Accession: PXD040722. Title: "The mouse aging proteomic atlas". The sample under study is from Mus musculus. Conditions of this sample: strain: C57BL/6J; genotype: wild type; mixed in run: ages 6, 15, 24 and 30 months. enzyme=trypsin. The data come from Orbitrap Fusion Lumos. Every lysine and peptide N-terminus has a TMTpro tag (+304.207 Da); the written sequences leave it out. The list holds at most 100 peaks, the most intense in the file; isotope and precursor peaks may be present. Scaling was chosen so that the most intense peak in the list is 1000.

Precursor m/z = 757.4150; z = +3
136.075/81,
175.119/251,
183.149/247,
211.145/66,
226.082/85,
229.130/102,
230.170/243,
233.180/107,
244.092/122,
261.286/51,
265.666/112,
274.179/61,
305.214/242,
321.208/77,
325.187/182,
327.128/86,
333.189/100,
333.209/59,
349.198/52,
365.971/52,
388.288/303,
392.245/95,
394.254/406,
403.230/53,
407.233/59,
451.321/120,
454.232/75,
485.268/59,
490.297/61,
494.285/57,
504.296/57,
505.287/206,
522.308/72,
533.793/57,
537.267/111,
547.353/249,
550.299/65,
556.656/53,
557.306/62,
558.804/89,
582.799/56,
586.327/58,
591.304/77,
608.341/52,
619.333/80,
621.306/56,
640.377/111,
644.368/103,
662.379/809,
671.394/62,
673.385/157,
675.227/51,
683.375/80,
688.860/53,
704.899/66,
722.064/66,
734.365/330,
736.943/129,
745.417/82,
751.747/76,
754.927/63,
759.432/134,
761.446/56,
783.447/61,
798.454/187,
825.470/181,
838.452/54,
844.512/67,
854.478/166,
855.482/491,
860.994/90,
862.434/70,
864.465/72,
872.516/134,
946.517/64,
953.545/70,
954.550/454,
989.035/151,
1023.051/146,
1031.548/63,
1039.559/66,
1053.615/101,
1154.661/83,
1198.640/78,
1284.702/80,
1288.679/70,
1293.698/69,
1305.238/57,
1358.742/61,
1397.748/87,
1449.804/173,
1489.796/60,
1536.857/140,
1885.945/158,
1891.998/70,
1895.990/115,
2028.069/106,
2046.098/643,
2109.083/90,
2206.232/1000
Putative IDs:
  GQEDLKEQLAM(ox)VER, 90%
Molecular formula: C84[13C]14H166N22[15N]4O32S
Theoretical neutral mass: 2269.2233 Da
Precursor mass error: -0.1 ppm
Explained intensity: 15%
Bonds covered: 10 of 13
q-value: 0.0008
Neutral mass: 2269.223 Da
Peaks accounted for: 734.365 [b4]; 175.119 [y1]; 305.214 [intact tag]; 825.470 [b9 2+]; 1536.857 [b8]; 640.377 [b6 2+]; 860.994 [b10 2+]; 619.333 [b3]; 751.747 [parent-NH3 3+]; 862.434 [y7]; 1891.998 [y13-NH3]; 1039.559 [b13-H2O 2+]; 704.899 [b7 2+]; 557.306 [y5-CH4SO]; 490.297 [b2]; 621.306 [y5]; 403.230 [y3]